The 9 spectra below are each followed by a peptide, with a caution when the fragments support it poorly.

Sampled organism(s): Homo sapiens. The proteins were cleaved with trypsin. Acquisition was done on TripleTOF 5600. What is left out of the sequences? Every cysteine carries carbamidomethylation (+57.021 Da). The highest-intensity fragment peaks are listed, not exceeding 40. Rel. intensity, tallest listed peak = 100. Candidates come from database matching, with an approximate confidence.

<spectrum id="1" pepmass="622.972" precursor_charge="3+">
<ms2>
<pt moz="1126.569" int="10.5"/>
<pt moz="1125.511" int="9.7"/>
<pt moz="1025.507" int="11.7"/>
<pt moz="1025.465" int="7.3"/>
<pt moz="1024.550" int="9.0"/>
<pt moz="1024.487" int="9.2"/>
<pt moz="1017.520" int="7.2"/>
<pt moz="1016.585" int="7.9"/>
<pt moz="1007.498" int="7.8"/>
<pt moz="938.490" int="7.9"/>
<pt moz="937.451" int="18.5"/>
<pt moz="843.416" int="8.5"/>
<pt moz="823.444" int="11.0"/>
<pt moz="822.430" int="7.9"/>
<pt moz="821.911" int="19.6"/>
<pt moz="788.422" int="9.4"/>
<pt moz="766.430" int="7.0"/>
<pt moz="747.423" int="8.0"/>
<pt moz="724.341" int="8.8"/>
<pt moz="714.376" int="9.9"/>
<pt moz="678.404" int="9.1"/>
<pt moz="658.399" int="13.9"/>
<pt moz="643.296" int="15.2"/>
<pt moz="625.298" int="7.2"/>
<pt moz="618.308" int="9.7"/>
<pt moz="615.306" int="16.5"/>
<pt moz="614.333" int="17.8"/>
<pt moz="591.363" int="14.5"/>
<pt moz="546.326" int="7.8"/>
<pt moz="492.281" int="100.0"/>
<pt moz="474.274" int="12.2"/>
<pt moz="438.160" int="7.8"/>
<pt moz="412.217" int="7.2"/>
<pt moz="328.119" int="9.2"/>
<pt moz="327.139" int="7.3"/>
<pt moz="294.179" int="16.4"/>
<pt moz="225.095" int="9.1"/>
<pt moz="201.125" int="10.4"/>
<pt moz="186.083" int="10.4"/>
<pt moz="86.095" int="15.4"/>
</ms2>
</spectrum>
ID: GQESAGIVTSDGSSVPTFK
Posterior probability: 90%
Matched intensity: 42%; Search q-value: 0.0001; From protein: Amidophosphoribosyltransferase (PPAT, Q06203); Order not shown by the fragments: G1-Q2, E3-I7, V8-T9, G12-V15, P16-T17, F18-K19
Identified fragments: 294.179 y2 | 492.281 y4 | 822.430 y8 | 937.451 y9 | 1024.487 y10 | 186.083 b2 | 643.296 b7 | 843.416 b9 | 615.306 a7 | 86.095 imm(L/I)

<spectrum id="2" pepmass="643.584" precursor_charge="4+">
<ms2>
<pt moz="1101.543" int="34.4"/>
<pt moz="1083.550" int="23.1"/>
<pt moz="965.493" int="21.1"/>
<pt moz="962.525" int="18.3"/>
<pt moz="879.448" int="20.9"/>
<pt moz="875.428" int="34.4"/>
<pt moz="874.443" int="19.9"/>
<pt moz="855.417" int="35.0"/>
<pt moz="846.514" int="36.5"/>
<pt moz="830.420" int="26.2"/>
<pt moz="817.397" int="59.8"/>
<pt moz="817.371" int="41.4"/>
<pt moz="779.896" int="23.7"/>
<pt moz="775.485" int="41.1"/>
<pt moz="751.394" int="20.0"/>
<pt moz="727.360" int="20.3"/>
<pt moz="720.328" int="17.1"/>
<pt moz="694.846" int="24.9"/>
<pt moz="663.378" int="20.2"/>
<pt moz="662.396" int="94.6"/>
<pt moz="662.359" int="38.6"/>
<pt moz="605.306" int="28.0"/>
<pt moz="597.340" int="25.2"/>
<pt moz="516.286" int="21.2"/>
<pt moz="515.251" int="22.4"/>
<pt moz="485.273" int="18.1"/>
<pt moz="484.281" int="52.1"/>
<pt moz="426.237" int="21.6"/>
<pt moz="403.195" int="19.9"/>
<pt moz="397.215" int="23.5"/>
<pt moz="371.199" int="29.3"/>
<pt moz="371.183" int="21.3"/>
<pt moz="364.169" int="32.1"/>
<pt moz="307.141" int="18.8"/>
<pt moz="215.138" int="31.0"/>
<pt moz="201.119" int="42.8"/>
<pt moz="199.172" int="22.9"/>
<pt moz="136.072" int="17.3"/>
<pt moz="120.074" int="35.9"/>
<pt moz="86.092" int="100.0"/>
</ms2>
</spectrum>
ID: LEQLILSDTGISSLHFPDAGIGCK
Posterior probability: 90%
Matched intensity: 32%; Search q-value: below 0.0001; From protein: Tubulin-specific chaperone E (TBCE, Q15813); Order not shown by the fragments: L1-Q3, I5-D8, S12-L14, H15-F16, A19-I21, C23-K24
Identified fragments: 307.141 y2 | 364.169 y3 | 605.306 y6 | 720.328 y7 | 817.397 y8 | 1101.543 y10 | 694.846 y13^2 | 751.394 y14^2 | 779.896 y15^2 | 830.420 y16^2 | 371.199 b3 | 484.281 b4 | 215.138 a2

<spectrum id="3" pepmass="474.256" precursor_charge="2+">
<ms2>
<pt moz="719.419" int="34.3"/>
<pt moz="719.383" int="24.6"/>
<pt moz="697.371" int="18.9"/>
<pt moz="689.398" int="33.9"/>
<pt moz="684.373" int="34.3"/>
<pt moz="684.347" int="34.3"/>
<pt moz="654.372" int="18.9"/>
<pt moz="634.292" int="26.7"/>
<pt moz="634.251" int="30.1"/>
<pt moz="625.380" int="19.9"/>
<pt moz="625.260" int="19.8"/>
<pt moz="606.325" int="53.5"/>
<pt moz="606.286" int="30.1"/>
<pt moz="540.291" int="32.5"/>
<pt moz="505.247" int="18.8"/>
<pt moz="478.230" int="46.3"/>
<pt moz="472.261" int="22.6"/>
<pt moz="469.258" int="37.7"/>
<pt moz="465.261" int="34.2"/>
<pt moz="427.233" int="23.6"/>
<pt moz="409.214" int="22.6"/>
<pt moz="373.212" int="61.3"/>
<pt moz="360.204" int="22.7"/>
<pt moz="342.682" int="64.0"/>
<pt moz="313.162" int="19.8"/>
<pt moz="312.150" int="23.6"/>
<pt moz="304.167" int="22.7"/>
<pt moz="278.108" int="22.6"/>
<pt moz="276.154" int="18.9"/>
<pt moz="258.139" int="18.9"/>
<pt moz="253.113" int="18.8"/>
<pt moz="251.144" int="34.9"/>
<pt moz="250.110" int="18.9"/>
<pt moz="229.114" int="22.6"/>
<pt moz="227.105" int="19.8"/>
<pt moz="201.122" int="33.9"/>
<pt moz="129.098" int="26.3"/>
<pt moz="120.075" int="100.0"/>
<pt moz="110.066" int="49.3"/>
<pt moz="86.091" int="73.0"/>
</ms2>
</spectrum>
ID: IDTAGLTEK
Posterior probability: 80%
Identified fragments: 276.154 y2 | 719.383 y7 | 360.204 y7^2 | 229.114 b2 | 312.150 b3-H2O | 201.122 a2

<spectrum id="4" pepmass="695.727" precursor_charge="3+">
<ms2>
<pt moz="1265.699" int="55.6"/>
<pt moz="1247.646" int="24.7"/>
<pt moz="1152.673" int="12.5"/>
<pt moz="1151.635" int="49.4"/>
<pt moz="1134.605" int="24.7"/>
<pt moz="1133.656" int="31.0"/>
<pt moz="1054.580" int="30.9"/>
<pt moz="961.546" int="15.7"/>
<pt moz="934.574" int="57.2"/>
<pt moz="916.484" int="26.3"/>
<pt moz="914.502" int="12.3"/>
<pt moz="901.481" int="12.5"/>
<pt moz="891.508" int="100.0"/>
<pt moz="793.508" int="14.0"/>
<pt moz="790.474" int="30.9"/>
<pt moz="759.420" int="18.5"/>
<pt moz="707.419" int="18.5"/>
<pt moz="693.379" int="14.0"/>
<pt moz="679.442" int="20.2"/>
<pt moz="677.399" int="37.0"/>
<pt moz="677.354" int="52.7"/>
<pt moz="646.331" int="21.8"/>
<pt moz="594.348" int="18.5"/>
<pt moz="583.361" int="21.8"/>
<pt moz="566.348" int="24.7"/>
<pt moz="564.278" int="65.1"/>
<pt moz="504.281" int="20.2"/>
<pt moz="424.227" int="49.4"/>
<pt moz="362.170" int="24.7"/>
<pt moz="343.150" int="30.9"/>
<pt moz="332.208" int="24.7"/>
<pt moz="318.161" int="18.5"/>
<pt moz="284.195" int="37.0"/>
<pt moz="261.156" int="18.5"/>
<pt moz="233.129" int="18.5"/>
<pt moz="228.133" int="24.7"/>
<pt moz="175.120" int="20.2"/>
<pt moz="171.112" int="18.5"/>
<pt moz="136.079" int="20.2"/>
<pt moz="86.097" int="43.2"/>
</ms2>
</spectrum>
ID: VALFYLLNPYTILSCVAK
Posterior probability: 90%
Matched intensity: 48%; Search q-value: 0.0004; From protein: GPI-anchor transamidase component PIGU (PIGU, Q9H490); Order not shown by the fragments: V1-A2, F4-L6, L7-N8, T11-I12, S14-K18
Identified fragments: 564.278 y5 | 677.354 y6 | 891.508 y8 | 1054.580 y9 | 1151.635 y10 | 901.481 y15^2 | 171.112 b2 | 284.195 b3 | 707.419 b6 | 1134.605 y10-NH3 | 1247.646 y11-H2O | 228.133 LN internal | 362.170 PYT internal | 504.281 YLLN internal | 86.097 imm(L/I) | 136.079 imm(Y)

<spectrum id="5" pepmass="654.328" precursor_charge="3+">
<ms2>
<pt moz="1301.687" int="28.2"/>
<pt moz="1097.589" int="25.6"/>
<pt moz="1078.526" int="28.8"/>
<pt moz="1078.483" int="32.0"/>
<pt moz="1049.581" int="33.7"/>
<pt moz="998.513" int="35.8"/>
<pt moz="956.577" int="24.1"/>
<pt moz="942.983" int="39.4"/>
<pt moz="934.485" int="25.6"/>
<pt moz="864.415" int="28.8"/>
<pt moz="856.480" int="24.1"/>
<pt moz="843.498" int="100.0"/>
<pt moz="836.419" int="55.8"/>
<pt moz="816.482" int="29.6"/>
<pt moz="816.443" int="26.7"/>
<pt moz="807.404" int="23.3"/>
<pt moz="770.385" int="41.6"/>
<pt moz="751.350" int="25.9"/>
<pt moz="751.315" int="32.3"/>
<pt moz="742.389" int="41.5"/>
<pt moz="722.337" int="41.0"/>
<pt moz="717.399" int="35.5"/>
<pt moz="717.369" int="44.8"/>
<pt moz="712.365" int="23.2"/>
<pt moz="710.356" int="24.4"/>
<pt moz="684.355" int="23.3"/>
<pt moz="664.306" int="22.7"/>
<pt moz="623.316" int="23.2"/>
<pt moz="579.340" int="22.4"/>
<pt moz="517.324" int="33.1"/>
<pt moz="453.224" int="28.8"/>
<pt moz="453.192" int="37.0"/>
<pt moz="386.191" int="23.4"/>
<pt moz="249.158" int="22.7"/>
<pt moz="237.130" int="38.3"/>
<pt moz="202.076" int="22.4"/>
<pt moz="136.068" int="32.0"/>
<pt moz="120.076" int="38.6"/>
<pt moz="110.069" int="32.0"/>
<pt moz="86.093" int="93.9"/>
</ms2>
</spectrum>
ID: MRNDSFIVDLFQGQYK
Posterior probability: 90%
Matched intensity: 21%; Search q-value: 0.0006; From protein: Ubiquitin carboxyl-terminal hydrolase 19 (USP19, O94966); Order not shown by the fragments: M1-F6, Q12-K16
Identified fragments: 623.316 y5 | 770.385 y6 | 998.513 y8 | 751.315 b6 | 864.415 b7 | 1078.483 b9 | 86.093 imm(L/I)

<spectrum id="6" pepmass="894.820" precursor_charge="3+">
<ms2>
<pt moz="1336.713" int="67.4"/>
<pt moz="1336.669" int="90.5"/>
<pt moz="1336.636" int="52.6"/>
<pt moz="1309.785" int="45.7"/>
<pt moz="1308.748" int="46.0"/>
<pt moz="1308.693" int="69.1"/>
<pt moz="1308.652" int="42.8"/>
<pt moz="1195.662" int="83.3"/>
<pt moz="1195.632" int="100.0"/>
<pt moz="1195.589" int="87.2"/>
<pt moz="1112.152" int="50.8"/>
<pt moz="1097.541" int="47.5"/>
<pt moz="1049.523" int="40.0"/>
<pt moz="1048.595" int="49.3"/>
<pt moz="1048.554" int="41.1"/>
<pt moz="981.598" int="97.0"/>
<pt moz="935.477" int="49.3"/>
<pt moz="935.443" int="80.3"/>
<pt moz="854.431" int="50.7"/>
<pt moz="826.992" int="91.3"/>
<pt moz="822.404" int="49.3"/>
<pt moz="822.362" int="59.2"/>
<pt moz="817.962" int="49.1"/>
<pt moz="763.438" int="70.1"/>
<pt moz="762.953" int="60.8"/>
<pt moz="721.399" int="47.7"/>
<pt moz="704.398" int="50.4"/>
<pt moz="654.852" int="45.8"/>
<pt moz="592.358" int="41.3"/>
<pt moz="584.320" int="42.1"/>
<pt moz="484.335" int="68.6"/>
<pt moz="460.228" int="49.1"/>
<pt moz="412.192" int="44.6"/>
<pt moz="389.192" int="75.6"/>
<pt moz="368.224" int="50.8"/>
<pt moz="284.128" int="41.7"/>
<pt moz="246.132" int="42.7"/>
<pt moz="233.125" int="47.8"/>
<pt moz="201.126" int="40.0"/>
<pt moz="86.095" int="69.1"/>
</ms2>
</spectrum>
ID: DLLLHEPYVDLVNLLLTCGEEVK
Posterior probability: 90%
Matched intensity: 29%; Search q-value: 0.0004; From protein: Stanniocalcin-2 (STC2, O76061); Order not shown by the fragments: D1-H5, P7-D10, N13-L14, T17-K23
Identified fragments: 822.362 y7 | 935.443 y8 | 1048.554 y9 | 592.358 b5 | 721.399 b6 | 1195.589 b10 | 1308.693 b11 | 654.852 b11^2 | 704.398 b12^2 | 817.962 b14^2 | 201.126 a2 | 86.095 imm(L/I)

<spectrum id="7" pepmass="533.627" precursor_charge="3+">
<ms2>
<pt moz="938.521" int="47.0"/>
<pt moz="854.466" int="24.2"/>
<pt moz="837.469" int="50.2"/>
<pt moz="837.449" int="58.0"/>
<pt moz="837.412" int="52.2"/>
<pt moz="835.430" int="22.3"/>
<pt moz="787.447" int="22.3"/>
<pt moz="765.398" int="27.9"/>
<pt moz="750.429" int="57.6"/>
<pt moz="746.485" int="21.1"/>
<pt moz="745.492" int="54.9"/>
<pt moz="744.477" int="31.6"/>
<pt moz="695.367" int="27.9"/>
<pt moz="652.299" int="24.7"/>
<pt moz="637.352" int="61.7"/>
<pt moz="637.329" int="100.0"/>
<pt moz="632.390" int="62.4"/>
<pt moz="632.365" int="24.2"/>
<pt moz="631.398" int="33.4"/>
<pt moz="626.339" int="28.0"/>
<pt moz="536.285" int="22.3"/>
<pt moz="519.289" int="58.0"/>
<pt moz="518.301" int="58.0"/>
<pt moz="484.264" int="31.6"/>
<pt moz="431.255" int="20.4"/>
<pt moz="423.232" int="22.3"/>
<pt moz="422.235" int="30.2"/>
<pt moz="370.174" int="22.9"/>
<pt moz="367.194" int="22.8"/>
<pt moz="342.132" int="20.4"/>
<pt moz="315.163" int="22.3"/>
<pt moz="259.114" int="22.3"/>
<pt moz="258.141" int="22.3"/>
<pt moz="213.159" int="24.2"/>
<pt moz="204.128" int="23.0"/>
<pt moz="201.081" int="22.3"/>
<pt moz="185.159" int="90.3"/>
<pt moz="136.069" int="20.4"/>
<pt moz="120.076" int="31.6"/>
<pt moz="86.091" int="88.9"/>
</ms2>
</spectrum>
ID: LVAEFTTSLTNFQK
Posterior probability: 90%
Matched intensity: 22%; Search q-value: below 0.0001; From protein: Syntaxin-7 (STX7, O15400); Order not shown by the fragments: L1-V2, A3-T7, F12-K14
Identified fragments: 422.235 y3 | 536.285 y4 | 637.329 y5 | 750.429 y6 | 837.449 y7 | 213.159 b2 | 258.141 y2-NH3 | 367.194 y6-NH3^2

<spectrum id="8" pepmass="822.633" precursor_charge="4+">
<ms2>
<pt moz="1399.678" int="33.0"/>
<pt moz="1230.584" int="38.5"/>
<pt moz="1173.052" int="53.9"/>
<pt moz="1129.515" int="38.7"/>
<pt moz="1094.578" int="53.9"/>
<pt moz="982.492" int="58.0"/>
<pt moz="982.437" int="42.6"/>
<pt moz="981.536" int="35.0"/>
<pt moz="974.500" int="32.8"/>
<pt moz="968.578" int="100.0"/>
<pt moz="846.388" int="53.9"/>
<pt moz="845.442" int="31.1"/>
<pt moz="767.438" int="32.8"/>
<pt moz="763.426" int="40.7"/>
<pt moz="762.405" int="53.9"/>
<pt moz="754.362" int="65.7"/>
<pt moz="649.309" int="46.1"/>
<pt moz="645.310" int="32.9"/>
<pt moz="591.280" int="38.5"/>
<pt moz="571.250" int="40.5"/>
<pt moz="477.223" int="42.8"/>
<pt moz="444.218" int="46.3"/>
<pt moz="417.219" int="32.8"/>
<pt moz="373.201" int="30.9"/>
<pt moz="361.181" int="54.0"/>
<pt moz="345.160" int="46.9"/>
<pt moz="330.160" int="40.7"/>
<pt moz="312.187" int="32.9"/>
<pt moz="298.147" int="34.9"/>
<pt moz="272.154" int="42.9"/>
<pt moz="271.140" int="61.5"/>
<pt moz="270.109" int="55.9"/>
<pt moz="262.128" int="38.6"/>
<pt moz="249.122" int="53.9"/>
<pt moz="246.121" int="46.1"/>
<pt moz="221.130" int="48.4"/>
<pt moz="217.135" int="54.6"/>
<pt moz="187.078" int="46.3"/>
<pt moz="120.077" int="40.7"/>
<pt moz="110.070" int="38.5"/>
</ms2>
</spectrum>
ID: ASEIVCLAVPPPDTHGFEHTFEVYTEGER
Posterior probability: 60%
Identified fragments: 361.181 y3 | 591.280 y5 | 982.437 y8 | 1129.515 y9 | 1230.584 y10 | 1173.052 y20^2 | 1399.678 b25^2 | 270.109 b3-H2O | 110.070 imm(H)

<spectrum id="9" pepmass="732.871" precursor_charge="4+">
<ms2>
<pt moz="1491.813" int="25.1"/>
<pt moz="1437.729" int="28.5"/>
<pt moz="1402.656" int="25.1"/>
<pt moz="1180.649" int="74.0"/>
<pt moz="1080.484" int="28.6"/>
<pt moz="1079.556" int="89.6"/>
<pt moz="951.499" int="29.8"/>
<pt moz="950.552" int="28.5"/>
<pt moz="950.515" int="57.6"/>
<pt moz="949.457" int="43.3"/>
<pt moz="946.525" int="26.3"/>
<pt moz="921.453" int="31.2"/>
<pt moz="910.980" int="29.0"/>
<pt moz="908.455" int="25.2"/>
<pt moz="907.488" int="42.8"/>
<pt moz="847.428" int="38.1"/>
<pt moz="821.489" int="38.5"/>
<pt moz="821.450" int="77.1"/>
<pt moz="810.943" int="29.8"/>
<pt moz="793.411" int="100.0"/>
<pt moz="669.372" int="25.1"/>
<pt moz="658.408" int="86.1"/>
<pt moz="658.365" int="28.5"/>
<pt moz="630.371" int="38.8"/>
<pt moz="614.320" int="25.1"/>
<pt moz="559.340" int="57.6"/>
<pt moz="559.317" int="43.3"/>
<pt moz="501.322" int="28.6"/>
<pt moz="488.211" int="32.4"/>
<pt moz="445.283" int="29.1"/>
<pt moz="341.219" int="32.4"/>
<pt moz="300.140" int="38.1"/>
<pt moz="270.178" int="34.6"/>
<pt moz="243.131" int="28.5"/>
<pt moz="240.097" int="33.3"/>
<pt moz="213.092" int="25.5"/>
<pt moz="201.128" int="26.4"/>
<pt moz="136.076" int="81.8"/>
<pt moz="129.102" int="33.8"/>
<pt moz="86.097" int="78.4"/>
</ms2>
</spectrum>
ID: GVLACLDGYMNIALEQTEEYVNGQLK
Posterior probability: 90%
Matched intensity: 36%; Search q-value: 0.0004; From protein: U6 snRNA-associated Sm-like protein LSm6 (LSM6, P62312); Order not shown by the fragments: G1-L3, C5-Y9, N11-T17, Y20-V21, G23-K26
Identified fragments: 445.283 y4 | 559.317 y5 | 821.450 y7 | 1079.556 y9 | 270.178 b3 | 341.219 b4 | 949.457 b9 | 1080.484 b10 | 129.102 a2 | 921.453 a9 | 86.097 imm(L/I) | 136.076 imm(Y)